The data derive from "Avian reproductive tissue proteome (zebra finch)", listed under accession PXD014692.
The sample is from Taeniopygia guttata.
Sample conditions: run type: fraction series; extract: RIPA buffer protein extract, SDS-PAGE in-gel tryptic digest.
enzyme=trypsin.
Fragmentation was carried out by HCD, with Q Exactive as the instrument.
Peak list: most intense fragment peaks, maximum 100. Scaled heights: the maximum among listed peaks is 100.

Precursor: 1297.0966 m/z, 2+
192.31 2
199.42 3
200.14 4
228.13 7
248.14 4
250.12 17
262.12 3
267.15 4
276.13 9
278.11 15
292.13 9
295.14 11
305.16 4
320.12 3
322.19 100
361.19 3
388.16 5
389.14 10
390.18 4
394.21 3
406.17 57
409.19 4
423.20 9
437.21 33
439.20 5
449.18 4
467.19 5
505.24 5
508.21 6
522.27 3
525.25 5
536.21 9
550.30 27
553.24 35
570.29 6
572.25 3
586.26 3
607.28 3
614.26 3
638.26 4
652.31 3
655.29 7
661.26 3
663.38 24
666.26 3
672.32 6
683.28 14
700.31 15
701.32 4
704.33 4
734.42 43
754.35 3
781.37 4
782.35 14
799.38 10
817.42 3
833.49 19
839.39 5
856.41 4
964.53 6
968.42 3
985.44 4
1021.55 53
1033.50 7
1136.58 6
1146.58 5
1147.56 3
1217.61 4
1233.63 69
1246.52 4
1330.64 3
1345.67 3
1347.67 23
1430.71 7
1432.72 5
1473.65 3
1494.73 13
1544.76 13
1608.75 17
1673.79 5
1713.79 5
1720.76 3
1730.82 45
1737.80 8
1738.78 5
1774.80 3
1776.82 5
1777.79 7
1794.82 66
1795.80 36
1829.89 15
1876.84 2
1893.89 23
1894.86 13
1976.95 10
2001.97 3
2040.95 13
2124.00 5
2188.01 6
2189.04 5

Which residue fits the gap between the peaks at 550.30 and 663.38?
The two peaks differ by 113.08; this matches leucine or isoleucine (L/I), residue mass 113.08.

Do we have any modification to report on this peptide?
Yes, it is modified: oxidation on M10.

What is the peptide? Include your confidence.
{"NYQFFVGENM(ox)NPDGMVALLDFR": "99%"}

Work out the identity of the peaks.
- int(QF-28), 248.14
- a2, 250.12
- int(FF-28), 267.15
- int(QF), 276.13
- b2, 278.11
- int(YQ), 292.13
- int(FF), 295.14
- y2-17, 305.16
- y2, 322.19
- b3-18, 388.16
- b3-17, 389.14
- int(FFV), 394.21
- b3, 406.17
- int(QFF), 423.20
- y3, 437.21
- int(YQF), 439.20
- int(QFFV), 522.27
- b4-17, 536.21
- y4, 550.30
- b4, 553.24
- int(YQFF), 586.26
- y5, 663.38
- a5, 672.32
- b5-17, 683.28
- b5, 700.31
- y6, 734.42
- b6-18, 781.37
- b6-17, 782.35
- b6, 799.38
- y7, 833.49
- b7, 856.41
- y8, 964.53
- b8-17, 968.42
- b8, 985.44
- y9, 1021.55
- y10, 1136.58
- y11, 1233.63
- b10, 1246.52
- y12-17, 1330.64
- y12, 1347.67
- y13-64, 1430.71
- y14-64, 1544.76
- y14, 1608.75
- y15-64, 1673.79
- y15-17, 1720.76
- y16-64, 1730.82
- y15, 1737.80
- y16-18, 1776.82
- y16-17, 1777.79
- y16, 1794.82
- y17-64, 1829.89
- y17, 1893.89
- y18-64, 1976.95
- y18, 2040.95
- y19, 2188.01

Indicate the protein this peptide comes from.
Tumor protein, translationally-controlled 1 (TPT1, A0A674GUS9), residues 127 to 148.

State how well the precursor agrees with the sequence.
m/z calculated: 1297.0961. Resulting error: +0.4 ppm.

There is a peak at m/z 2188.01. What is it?
It is y19 at m/z 2188.01: the last 19 residues (FFVGENMNPDGMVALLDFR), charge 1+.